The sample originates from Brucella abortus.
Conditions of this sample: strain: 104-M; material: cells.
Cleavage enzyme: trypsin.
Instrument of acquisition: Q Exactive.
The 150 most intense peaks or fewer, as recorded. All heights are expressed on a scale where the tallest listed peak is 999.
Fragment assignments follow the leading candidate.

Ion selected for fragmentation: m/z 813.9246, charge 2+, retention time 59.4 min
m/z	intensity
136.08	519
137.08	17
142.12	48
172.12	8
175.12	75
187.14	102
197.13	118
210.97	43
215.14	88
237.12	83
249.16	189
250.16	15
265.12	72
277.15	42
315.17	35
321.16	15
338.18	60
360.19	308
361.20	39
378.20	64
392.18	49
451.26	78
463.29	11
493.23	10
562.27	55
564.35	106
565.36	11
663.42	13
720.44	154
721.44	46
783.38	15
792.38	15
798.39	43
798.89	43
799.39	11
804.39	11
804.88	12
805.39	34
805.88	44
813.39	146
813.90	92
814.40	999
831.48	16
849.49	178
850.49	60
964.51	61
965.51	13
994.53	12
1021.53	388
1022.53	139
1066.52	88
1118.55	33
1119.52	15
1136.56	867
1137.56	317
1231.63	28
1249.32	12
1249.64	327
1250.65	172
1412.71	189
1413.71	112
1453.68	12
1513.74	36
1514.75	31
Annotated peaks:
ion	m/z
y1	175.12
y2	338.18
y3	451.26
y4	564.35
y5	663.42
y6	720.44
y7	849.49
y8	964.51
y9	1021.53
y10	1136.56
y11	1249.64
y12	1412.71
y13	1513.74
b2	215.14
b3	378.20
y2-NH3	321.16
y7-H2O	831.48
y10-H2O	1118.55
y10-NH3	1119.52
y11-H2O	1231.63
b2-H2O	197.13
b3-H2O	360.19
a2	187.14
internal TY-CO	237.12
internal YI-CO	249.16
internal TY	265.12
internal YI	277.15
internal YID	392.18
internal TYID	493.23
imm. Y	136.08
imm. Y 13C	137.08
b3-H2O 13C	361.20
y4 13C	565.36
y6 13C	721.44
y7 13C	850.49
y8 13C	965.51
y9 13C	1022.53
y10 13C	1137.56
y11 13C	1250.65
y12 13C	1413.71
y13 13C	1514.75
Hits: {"ITYIDGDEGVLLYR": 0.99}
Modified residues: none
Formula: C74H115N17O24
Monoisotopic mass: 1625.8301 Da
Error: +2.8 ppm
Explained intensity: 74%
Species: Brucella abortus
Order not fixed by the main ion series: none